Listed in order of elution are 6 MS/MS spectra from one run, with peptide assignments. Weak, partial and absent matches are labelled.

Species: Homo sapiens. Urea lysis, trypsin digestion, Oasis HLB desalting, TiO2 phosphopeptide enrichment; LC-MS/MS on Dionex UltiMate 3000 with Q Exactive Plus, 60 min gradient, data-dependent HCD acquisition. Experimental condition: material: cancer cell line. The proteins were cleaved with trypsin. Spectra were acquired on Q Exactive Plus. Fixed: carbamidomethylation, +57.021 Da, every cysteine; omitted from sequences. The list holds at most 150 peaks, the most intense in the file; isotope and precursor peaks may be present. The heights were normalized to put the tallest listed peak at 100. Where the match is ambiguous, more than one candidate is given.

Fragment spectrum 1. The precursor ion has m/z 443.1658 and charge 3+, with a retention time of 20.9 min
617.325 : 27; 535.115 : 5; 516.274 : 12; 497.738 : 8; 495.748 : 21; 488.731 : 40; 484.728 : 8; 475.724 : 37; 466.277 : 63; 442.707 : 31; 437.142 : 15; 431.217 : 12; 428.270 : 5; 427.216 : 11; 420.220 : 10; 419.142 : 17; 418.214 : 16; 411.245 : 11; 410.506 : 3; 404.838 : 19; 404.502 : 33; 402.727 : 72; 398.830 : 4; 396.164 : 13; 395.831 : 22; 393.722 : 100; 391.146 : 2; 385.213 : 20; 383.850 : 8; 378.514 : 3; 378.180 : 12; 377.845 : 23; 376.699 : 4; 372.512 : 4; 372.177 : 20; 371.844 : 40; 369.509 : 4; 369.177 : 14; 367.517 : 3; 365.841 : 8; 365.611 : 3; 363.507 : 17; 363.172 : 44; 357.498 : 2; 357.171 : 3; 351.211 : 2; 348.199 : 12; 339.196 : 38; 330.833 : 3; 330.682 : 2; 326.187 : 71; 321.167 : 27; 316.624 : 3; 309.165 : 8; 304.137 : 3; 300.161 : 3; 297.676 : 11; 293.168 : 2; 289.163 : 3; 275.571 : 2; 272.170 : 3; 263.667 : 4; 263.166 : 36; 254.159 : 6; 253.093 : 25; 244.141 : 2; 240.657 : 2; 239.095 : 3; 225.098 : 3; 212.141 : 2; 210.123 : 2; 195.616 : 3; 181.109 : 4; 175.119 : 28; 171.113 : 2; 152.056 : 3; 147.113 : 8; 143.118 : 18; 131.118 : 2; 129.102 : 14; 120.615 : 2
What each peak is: y_1 +R at 175.119, y_3 +PR at 428.270, y_4 2+ +P at 263.166, b_2 +HD at 253.093, b_4 +S(ph)D at 535.115, y_3-NH3 at 411.245, y_5-H3PO4 2+ at 297.676, y_6-H3PO4 2+ at 348.199, b_4-H3PO4 at 437.142, a_2 at 225.098, p-H3PO4 3+ at 410.506, y_4 2+ 13C at 263.667
Candidate peptides:
1. HDS(ph)DTS(ph)PPRR [fairly high, 85%]
2. anything else [very low, 15%]
Intensity explained: 13%; Observed mass: 1326.476 Da

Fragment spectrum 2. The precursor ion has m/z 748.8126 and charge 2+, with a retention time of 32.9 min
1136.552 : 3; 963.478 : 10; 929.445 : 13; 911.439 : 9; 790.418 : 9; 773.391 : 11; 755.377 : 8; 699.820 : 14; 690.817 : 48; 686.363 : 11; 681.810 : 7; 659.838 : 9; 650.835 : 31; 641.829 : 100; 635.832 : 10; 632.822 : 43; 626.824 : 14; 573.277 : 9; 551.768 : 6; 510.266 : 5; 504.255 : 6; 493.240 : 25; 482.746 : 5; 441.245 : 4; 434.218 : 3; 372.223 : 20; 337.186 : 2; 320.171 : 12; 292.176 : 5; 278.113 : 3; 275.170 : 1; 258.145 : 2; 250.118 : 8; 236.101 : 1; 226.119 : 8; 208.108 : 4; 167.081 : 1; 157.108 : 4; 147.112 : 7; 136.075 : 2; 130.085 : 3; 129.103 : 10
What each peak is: y_1 +K at 147.112, y_2 +Q at 275.170, y_3 +P at 372.223, b_2 +RY at 320.171, b_4 +PS at 504.255, y_1-H2O at 129.103, y_1-NH3 at 130.085, y_2-NH3 at 258.145, y_4-H3PO4 at 441.245, b_5-H3PO4 at 573.277, b_6-H3PO4 at 686.363, b_7-H3PO4 at 773.391, a_2 at 292.176, p-H3PO4 2+ at 699.820, immonium Y at 136.075
Candidate peptides:
1. RYPSS(ph)ISSS(ph)PQK [low, 60%]
2. RYPSS(ph)ISS(ph)SPQK [very low, 15%]
3. RYPSSIS(ph)SS(ph)PQK [very low, 10%]
Localization is not certain.
Observed mass: 1495.611 Da

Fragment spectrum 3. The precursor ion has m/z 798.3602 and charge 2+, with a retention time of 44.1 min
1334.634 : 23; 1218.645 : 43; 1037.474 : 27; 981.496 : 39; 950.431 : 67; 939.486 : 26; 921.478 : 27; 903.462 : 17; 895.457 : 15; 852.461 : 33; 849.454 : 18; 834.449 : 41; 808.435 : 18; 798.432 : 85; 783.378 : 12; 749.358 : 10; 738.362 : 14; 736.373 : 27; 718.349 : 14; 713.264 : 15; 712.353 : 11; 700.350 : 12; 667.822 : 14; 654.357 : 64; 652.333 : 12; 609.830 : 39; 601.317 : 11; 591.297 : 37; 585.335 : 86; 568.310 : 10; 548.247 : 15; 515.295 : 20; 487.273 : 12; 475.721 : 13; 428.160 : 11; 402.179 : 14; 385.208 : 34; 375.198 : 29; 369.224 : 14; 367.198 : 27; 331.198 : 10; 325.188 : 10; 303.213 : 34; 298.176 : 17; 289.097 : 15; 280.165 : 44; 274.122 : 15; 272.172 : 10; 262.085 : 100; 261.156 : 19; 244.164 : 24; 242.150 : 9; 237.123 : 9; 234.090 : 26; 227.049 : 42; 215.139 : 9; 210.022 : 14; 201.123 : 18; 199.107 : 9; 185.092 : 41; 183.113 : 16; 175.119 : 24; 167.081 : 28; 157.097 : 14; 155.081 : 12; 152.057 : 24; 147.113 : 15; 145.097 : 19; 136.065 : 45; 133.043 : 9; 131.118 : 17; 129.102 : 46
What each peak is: y_1 +K at 147.113, y_2 +N at 261.156, y_3 +N at 375.198, y_5 +PL at 585.335, y_8 +PTS(ph) at 950.431, y_8 2+ at 475.721, y_9 +S at 1037.474, y_12 +PSL at 1334.634, y_12 2+ at 667.822, b_2 +TC at 262.085, y_1-H2O at 129.102, y_5-NH3 at 568.310, y_6-H3PO4 at 654.357, y_8-H3PO4 at 852.461, y_9-H3PO4 at 939.486, b_4-H2O at 428.160, a_2 at 234.090, int. PSL-H2O at 280.165, int. PSL at 298.176, int. PLN at 325.188, int. PSLS at 385.208, immonium C(cam) at 133.043
Candidate peptides:
1. TCPSLSPTS(ph)PLNNK [high, 98%]
Intensity explained: 40%; Observed mass: 1594.706 Da

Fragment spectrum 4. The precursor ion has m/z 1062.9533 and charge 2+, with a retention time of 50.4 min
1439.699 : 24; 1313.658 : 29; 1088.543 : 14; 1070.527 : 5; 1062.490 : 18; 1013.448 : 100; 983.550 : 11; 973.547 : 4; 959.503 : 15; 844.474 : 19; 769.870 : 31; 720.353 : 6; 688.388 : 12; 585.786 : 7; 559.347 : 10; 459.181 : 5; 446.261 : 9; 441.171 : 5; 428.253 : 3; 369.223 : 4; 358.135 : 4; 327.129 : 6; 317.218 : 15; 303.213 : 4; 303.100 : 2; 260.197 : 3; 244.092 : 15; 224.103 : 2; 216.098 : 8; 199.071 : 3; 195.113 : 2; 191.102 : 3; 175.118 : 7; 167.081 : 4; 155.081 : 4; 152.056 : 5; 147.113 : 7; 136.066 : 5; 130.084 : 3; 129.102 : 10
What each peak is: y_1 +K at 147.113, y_2 +L at 260.197, y_3 +G at 317.218, y_4 +E at 446.261, y_5 +L at 559.347, y_6 +E at 688.388, y_8 +GV at 844.474, y_9 +D at 959.503, y_10 +E at 1088.543, y_12 +PQ at 1313.658, b_2 +NE at 244.092, b_3 +N at 358.135, b_4 +T at 459.181, y_1-H2O at 129.102, y_1-NH3 at 130.084, y_4-H2O at 428.253, y_10-H2O at 1070.527, y_14-H3PO4 at 1439.699, y_14-H3PO4 2+ at 720.353, b_4-H2O at 441.171, a_2 at 216.098
Candidate peptides:
1. NENTEGS(ph)PQEDGVELEGLK [high, 99%]
Intensity explained: 50%; Observed mass: 2123.892 Da

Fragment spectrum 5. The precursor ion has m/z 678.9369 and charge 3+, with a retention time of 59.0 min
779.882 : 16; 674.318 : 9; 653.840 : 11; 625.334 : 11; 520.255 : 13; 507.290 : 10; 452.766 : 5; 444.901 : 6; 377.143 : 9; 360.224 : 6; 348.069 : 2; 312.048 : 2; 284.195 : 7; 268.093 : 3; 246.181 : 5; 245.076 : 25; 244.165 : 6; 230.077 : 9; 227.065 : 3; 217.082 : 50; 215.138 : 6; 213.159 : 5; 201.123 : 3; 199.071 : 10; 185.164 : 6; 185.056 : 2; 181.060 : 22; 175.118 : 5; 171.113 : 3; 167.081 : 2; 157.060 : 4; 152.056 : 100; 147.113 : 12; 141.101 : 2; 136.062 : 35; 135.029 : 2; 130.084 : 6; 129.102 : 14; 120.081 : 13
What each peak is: y_1 +K at 147.113, y_2 +V at 246.181, y_3 +N at 360.224, y_4 +F at 507.290, b_2 +DE at 245.076, y_1-H2O at 129.102, y_1-NH3 at 130.084, y_8-H3PO4 2+ at 452.766, y_11-H3PO4 2+ at 674.318, b_2-H2O at 227.065, a_2 at 217.082, immonium F at 120.081
Candidate peptides:
1. DEEDTS(ph)FES(ph)LSKFNVK [low, 40%]
2. DEEDTS(ph)FESLS(ph)KFNVK [very low, 35%]
3. DEEDTSFES(ph)LS(ph)KFNVK [very low, 5%]
4. anything else [very low, 20%]
Localization is not certain.
Observed mass: 2033.789 Da

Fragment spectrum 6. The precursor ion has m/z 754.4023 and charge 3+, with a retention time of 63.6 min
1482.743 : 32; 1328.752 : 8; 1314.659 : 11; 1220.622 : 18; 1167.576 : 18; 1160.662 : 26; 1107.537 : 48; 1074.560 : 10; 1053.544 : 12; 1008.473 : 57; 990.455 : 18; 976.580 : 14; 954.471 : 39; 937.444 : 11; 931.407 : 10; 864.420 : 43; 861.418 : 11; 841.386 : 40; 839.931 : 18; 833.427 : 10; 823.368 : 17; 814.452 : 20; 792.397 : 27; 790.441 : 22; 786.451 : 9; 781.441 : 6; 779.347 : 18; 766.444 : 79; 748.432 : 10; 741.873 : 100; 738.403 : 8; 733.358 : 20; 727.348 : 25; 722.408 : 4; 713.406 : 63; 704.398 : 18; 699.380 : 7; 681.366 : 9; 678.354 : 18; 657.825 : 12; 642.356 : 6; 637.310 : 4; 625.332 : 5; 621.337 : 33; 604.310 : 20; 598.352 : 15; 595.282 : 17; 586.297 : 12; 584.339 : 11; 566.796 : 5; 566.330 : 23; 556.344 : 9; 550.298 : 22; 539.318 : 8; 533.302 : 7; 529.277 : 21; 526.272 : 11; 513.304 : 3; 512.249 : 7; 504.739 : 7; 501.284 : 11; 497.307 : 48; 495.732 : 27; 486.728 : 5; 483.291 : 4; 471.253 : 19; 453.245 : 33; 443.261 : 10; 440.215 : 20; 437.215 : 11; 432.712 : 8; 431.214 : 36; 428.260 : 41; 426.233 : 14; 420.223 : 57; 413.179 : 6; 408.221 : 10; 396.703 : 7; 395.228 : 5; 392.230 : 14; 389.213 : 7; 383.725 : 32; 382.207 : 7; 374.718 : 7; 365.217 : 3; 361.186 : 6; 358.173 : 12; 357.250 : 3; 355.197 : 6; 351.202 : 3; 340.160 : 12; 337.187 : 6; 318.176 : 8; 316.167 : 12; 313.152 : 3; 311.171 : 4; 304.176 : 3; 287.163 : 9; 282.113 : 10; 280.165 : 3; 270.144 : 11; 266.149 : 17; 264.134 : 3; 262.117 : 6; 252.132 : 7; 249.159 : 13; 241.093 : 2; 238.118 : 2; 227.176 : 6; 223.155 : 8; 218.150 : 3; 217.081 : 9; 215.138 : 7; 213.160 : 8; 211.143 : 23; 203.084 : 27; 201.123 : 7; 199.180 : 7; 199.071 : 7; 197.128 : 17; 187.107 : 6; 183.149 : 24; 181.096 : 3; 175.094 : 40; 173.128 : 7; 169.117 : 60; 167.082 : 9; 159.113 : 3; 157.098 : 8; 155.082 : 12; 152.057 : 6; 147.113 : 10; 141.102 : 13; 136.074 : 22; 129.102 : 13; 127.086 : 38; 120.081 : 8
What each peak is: y_1 +K at 147.113, y_2 +A at 218.150, y_5 +PLS(ph) at 595.282, y_8 +PAT at 864.420, y_8 2+ at 432.712, y_10 +PL at 1074.560, b_5 at 358.173, b_6 +L at 471.253, b_7 +L at 584.339, b_9 +PG at 738.403, y_1-H2O at 129.102, y_2-NH3 at 201.123, y_5-H3PO4 at 497.307, y_5-H3PO4 2+ at 249.159, y_6-H3PO4 at 598.352, y_8-H3PO4 at 766.444, y_8-H3PO4 2+ at 383.725, y_10-H3PO4 at 976.580, y_10-NH3 2+ at 529.277, y_12-H3PO4 at 1160.662, y_14-H3PO4 at 1328.752, y_15-H3PO4 2+ at 713.406, y_17-H3PO4 2+ at 790.441, b_5-H2O at 340.160, b_6-H2O at 453.245, b_7-H2O at 566.330, a_6 at 443.261, a_7 at 556.344, int. PGP at 252.132, int. PPA at 266.149, int. PAT at 270.144, int. LPGP at 365.217, int. PSPL at 395.228, int. PGPPA at 420.223
Candidate peptides:
1. AGGTALLPGPPAPSPLPATPLS(ph)AK [fairly high, 90%]
Intensity explained: 31%; Observed mass: 2260.185 Da